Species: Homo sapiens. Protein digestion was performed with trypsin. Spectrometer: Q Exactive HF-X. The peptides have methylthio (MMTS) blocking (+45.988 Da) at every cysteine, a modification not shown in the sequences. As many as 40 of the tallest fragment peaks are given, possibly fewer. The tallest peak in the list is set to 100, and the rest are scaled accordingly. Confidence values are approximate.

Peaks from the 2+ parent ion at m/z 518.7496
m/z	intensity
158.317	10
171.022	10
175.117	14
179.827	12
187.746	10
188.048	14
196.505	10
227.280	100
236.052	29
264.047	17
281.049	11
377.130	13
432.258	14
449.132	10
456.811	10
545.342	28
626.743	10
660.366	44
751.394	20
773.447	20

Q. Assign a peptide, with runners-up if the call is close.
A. NCIDITGVR
Confidence: 0.99

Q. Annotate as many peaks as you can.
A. 175.117 = y1, 236.052 = a2, 264.047 = b2, 377.130 = b3, 432.258 = y4, 545.342 = y5, 660.366 = y6, 773.447 = y7

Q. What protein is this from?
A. Vesicular integral-membrane protein VIP36 (LMAN2, Q12907), residues 238 to 246.

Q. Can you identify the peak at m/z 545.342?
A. The ion y5 accounts for m/z 545.342: the last 5 residues (ITGVR), charge 1+.

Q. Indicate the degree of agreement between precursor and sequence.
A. Against the calculated m/z of 518.7493, the error is +0.5 ppm.